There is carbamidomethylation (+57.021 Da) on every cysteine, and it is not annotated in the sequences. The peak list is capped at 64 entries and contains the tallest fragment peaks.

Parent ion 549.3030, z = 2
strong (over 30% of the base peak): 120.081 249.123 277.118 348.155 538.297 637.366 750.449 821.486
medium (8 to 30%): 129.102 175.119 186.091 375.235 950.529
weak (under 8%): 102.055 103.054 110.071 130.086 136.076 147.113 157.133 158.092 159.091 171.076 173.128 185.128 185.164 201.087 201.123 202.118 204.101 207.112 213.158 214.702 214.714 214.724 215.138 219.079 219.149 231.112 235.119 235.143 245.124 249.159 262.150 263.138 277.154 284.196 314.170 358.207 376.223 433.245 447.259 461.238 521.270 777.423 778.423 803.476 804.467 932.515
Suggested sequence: FEALVYLSR - very high, 99%
Modified residues: none | Calculated mass: 1096.5917 Da | Share of listed intensity explained: 91% | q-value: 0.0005 | Stretches of unproven order: none
Fragment ions: 102.055 E immonium; 120.081 F immonium; 136.076 Y immonium; 157.133 internal-AL-CO; 158.092 y1-NH3; 173.128 internal-LS-CO; 175.119 y1; 185.128 internal-AL; 185.164 internal-LV-CO; 201.087 internal-EA; 201.123 internal-LS; 213.158 internal-LV; 235.143 internal-VY-CO; 245.124 y2-NH3; 249.123 a2; 249.159 internal-YL-CO; 262.150 y2; 263.138 internal-VY; 277.118 b2; 277.154 internal-YL; 284.196 internal-ALV; 314.170 internal-EAL; 348.155 b3; 358.207 y3-NH3; 375.235 y3; 376.223 internal-LVY; 433.245 a4; 447.259 internal-ALVY; 461.238 b4; 521.270 y4-NH3; 538.297 y4; 637.366 y5; 750.449 y6; 803.476 y7-H2O; 804.467 y7-NH3; 821.486 y7; 932.515 y8-H2O; 950.529 y8

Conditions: Conditions of this sample: organism: microbial mat metagenome (Epsilon- and Gammaproteobacteria); material: filamentous microbial biofilm; setting: shallow-water marine gas vent, about 3 m depth; extract: total protein, Laemmli buffer and urea, in-gel trypsin digest; method: label-free nanoLC-MS/MS, C18, Q Exactive HF, data-dependent acquisition. The proteins were cleaved with trypsin.